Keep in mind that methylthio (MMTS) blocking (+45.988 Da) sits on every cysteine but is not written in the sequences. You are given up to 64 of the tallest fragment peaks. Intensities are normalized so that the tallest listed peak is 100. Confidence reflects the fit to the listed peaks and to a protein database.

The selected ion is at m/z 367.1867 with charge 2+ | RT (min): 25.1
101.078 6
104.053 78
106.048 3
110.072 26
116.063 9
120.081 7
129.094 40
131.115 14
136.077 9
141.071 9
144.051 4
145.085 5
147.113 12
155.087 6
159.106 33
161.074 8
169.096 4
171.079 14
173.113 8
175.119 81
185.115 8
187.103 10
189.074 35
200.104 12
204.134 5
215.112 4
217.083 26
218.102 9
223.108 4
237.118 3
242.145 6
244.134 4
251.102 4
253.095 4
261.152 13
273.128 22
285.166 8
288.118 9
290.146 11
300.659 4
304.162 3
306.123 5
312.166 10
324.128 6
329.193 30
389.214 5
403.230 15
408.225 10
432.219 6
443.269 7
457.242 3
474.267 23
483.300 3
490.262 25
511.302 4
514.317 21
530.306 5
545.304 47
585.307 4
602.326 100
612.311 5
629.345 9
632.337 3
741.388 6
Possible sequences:
- MGAAIDR: firm, 99%
Modified residues: none | Formula: C29H52N10O10S | Error: -0.0 ppm | Bonds covered: 6 of 6
Assigned peaks:
| m/z | ion |
|---|---|
| 175.119 | y1 |
| 290.146 | y2 |
| 403.230 | y3 |
| 474.267 | y4 |
| 545.304 | y5 |
| 602.326 | y6 |
| 457.242 | y4-NH3 |
| 161.074 | a2 |
| 200.104 | int. GAA |
| 104.053 | immonium M |

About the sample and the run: The origin of the sample is Gallus gallus. Sample details: strain: specific-pathogen-free White Leghorn; material: spleen; time: 4 days post-infection. Enzyme: trypsin. The mass spectrometer was Q Exactive.